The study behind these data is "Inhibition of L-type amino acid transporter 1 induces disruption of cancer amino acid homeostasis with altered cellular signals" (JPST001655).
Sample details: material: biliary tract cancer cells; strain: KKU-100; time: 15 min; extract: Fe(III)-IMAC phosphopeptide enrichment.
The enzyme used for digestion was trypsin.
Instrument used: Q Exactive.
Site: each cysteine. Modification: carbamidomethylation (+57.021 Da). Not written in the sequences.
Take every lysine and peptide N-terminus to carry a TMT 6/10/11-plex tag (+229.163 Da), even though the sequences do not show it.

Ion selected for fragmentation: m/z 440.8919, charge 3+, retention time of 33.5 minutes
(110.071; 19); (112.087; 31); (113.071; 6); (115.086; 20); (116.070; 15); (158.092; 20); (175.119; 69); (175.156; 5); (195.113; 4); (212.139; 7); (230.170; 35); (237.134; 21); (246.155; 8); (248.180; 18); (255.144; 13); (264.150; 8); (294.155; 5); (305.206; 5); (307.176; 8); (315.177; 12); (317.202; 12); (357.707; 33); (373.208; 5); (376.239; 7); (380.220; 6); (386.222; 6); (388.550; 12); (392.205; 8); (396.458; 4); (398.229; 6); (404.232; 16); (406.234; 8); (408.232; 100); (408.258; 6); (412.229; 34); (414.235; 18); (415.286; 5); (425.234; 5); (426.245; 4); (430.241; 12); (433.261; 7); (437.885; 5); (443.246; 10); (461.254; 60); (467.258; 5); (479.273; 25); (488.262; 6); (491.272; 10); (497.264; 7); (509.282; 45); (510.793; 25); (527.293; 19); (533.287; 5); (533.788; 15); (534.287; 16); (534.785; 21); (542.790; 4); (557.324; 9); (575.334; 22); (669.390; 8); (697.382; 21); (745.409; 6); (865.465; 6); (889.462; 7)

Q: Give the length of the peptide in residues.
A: It has 10 residues.

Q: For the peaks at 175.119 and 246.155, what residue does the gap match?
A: The gap comes to 71.036. The residue that fits is alanine (A), residue mass 71.037.

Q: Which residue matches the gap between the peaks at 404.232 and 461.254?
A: Observed 57.022, residue mass 57.021, matched to glycine (G).

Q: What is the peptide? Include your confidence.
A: SSGPRPPS[Phospho]AR
ID confidence: firm, 99%

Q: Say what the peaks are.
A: 112.087 -> R-NH3 immonium, 158.092 -> y1-NH3, 175.119 -> y1, 195.113 -> PP internal, 230.170 -> intact tag, 246.155 -> y2, 255.144 -> y5-H3PO4++, 315.177 -> y3-H3PO4, 317.202 -> b1, 357.707 -> b5++, 376.239 -> a2, 386.222 -> b2-H2O, 404.232 -> b2, 406.234 -> b6++, 408.232 -> prec-H3PO4+++, 412.229 -> y4-H3PO4, 433.261 -> a3, 443.246 -> b3-H2O, 461.254 -> b3, 509.282 -> y5-H3PO4, 697.382 -> b5-NH3